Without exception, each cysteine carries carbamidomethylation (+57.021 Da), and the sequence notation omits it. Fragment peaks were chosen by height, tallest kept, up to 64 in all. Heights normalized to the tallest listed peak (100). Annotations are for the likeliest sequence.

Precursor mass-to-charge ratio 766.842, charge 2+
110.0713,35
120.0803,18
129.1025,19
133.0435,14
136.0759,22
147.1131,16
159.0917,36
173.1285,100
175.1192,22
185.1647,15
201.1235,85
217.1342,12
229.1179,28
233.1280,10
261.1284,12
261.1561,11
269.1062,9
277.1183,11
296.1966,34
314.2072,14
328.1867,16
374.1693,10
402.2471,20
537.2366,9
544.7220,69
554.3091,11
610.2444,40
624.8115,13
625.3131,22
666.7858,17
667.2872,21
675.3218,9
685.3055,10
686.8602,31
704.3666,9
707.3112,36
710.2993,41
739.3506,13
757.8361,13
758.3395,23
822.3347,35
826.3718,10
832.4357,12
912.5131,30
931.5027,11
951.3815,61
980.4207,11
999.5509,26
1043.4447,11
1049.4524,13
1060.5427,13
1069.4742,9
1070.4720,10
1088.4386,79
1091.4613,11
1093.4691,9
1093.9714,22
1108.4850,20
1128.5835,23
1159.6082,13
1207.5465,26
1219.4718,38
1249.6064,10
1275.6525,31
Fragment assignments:
y1 +R	175.1192
y4 +WCW	707.3112
y5 +D	822.3347
y6 +E	951.3815
y7 +H	1088.4386
y7(2+)	544.7220
y8 +M	1219.4718
y8(2+)	610.2444
y9(2+) +I	666.7858
y10(2+) +S	710.2993
b2 +IS	201.1235
b3 +I	314.2072
b7	826.3718
b3-H2O	296.1966
a2	173.1285
precursor-H2O(2+)	757.8361
internal-MH	269.1062
imm(H)	110.0713
imm(C(cam))	133.0435
imm(W)	159.0917
y9(2+) isotope	667.2872
precursor-H2O(2+) isotope	758.3395
Candidates, best first:
* ISIMHEDWCWR, 99%
Modified residues: only the fixed ones; Explained intensity: 56%; Cleavages seen: 8 of 10; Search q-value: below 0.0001; Protein match: BOS complex subunit NOMO1 (Nomo1, Q6GQT9); Position in protein: 549-559; Precursor neutral mass: 1531.669 Da; Residues the ladder does not order: W8-W10

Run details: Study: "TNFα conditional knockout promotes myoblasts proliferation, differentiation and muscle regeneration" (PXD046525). Taxonomy: Mus musculus. enzyme=trypsin. Instrument used: Orbitrap Exploris 480. Fragmentation used: HCD.